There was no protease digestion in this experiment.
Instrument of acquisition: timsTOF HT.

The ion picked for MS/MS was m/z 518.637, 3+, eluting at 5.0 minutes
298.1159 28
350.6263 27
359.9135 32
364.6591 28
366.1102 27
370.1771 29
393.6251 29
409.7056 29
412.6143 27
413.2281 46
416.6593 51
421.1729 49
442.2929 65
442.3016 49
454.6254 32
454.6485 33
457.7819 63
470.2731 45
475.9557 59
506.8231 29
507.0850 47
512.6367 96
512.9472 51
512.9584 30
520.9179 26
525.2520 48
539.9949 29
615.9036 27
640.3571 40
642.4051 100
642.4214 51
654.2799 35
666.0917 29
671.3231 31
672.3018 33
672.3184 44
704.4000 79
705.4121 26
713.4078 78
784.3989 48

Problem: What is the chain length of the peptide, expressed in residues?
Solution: 13 residues.

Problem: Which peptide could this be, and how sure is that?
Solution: RNAAEELKPRNKK
Chance of being right: 99%
Alternatives: -

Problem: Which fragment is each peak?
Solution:
y5: 642.4051
y7++: 442.2929
y8++: 506.8231
b4: 413.2281
b6: 671.3231
b7: 784.3989
b11++: 640.3571
b12++: 704.4000
b5-NH3: 525.2520
b6-NH3: 654.2799
precursor-H2O+++: 512.6367
precursor-NH3+++: 512.9584

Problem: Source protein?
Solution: mRNA export factor (Rae1, Q8C570), residues 356 to 368.

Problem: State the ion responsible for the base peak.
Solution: m/z 642.4051 is assigned as y5, that is, the last 5 residues (PRNKK), charge 1+.

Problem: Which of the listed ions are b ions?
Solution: b4, b6, b7, b11 and b12.

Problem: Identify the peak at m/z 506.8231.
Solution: For m/z 506.8231, the assignment is y8++: the last 8 residues (ELKPRNKK), charge 2+.